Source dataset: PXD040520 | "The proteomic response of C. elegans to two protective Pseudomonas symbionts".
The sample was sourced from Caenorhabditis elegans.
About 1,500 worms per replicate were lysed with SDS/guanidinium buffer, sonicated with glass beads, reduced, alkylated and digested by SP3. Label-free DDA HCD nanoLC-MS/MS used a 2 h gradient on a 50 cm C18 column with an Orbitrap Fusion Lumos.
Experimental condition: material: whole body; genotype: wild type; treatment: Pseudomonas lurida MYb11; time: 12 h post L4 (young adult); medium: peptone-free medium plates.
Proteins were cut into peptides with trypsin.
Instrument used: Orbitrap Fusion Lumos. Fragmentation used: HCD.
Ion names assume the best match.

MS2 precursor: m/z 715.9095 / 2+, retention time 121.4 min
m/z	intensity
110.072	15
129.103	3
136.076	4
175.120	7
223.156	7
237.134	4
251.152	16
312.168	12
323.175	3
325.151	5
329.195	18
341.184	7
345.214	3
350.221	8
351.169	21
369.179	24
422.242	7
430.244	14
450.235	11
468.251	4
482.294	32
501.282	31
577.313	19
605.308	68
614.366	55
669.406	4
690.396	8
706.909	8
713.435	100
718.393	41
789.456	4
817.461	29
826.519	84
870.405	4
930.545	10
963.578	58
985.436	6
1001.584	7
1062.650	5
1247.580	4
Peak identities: 175.12 = y1, 329.20 = y3, 430.24 = y4, 501.28 = y5, 614.37 = y6, 713.44 = y7, 826.52 = y8, 963.58 = y9, 482.29 = y9²⁺, 1062.65 = y10, 369.18 = b4, 468.25 = b5, 605.31 = b6, 718.39 = b7, 817.46 = b8, 930.55 = b9, 1001.58 = b10, 312.17 = y3-NH3, 351.17 = b4-H2O, 450.24 = b5-H2O, 341.18 = a4, 577.31 = a6, 690.40 = a7, 706.91 = precursor-H2O²⁺, 223.16 = HL-CO internal, 237.13 = VH internal, 251.15 = HL internal, 350.22 = VHL internal, 110.07 = imm H
Rank 1: LN[-17.0265]GTVHLVIATPGR - likely, 70%
Precursor neutral mass: 1429.804 Da